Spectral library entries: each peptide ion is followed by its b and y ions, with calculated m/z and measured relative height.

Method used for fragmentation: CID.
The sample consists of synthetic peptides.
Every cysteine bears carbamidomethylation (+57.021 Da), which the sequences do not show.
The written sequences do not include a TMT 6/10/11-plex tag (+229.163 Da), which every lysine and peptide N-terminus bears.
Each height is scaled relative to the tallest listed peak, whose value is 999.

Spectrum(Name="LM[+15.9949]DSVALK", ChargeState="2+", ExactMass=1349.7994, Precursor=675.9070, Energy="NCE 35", mass=[343.254, 376.276, 489.360, 490.290, 560.397, 605.317, 659.465, 692.349, 746.497, 791.417, 861.524, 862.454, 975.538, 1008.560], rel_int=[170, 230, 150, 70, 240, 589, 120, 30, 999, 90, 90, 150, 130, 90], annotation=["b1", "y1", "y2", "b2", "y3", "b3", "y4", "b4", "y5", "b5", "y6", "b6", "b7", "y7"])

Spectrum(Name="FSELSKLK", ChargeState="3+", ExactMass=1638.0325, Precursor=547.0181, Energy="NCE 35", mass=[188.642, 376.276, 377.239, 423.812, 464.271, 467.328, 489.360, 523.871, 575.847, 588.392, 593.313, 632.389, 706.397, 793.429, 846.618, 933.650], rel_int=[22, 282, 195, 109, 87, 217, 195, 521, 217, 174, 304, 999, 174, 43, 22, 22], annotation=["y1^2+", "y1", "b1", "y3^2+", "b2", "y4^2+", "y2", "y5^2+", "b6^2+", "y6^2+", "b3", "b7^2+", "b4", "b5", "y3", "y4"])

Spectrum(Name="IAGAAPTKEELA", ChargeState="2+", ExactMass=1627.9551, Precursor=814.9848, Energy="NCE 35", mass=[332.182, 343.254, 414.291, 460.269, 461.224, 471.313, 508.795, 542.350, 544.313, 613.387, 643.861, 649.398, 710.440, 713.919, 919.530, 1016.583, 1087.620, 1158.657, 1215.678, 1286.715], rel_int=[10, 250, 180, 20, 10, 170, 20, 360, 90, 470, 50, 350, 20, 999, 20, 360, 90, 60, 80, 100], annotation=["y3", "b1", "b2", "y6^2+", "y4", "b3", "y7^2+", "b4", "y8^2+", "b5", "y11^2+", "b9^2+", "b6", "b10^2+", "y6", "y7", "y8", "y9", "y10", "y11"])

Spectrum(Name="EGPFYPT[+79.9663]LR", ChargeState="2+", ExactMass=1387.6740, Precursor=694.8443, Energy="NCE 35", mass=[288.203, 359.213, 416.234, 469.217, 487.231, 513.287, 515.742, 566.270, 660.355, 729.333, 823.419, 876.402, 920.472, 973.454, 1030.476, 1101.486, 1214.570], rel_int=[959, 350, 110, 130, 60, 20, 30, 300, 220, 80, 999, 40, 20, 80, 150, 110, 180], annotation=["y2", "b1", "b2", "y3", "y7^2+", "b3", "y8^2+", "y4", "b4", "y5", "b5", "y6", "b6", "y7", "y8", "b7", "b8"])